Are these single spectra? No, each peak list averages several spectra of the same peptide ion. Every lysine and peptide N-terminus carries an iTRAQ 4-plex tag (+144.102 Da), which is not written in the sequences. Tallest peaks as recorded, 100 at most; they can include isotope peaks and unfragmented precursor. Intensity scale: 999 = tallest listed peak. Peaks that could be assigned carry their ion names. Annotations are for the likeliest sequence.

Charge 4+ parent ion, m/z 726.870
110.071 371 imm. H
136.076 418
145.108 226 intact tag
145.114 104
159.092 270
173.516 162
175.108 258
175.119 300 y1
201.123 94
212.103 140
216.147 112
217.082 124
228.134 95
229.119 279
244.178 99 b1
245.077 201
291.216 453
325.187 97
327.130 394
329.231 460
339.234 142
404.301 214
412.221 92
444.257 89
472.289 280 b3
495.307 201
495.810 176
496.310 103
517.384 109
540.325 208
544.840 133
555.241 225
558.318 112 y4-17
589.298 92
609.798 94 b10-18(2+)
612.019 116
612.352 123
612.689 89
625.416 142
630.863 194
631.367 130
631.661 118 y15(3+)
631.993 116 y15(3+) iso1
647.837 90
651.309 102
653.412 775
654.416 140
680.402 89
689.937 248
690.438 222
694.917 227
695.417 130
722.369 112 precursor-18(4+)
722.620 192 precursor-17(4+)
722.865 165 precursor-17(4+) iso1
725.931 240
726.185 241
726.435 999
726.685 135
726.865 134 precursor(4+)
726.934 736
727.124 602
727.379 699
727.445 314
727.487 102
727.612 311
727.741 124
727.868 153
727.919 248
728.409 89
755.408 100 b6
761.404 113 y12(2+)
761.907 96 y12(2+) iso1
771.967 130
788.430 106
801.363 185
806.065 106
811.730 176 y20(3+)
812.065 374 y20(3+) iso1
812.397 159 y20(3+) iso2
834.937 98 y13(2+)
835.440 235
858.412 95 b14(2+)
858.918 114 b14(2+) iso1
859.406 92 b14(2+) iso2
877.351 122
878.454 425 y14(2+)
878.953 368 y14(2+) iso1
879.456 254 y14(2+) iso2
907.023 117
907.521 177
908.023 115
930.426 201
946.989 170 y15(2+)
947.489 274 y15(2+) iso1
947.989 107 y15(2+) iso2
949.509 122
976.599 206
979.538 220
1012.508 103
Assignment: VVEPGEQEHSFAFNIMEIQPFRR [very high]
Modifications: only the fixed ones; Bonds covered: 9 of 22; Order taken from the database: V2-E3, P4-E6, Q7-E8, A12-N14, I15-R22

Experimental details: Material from Plasmodium falciparum was analysed. Frag. method: HCD.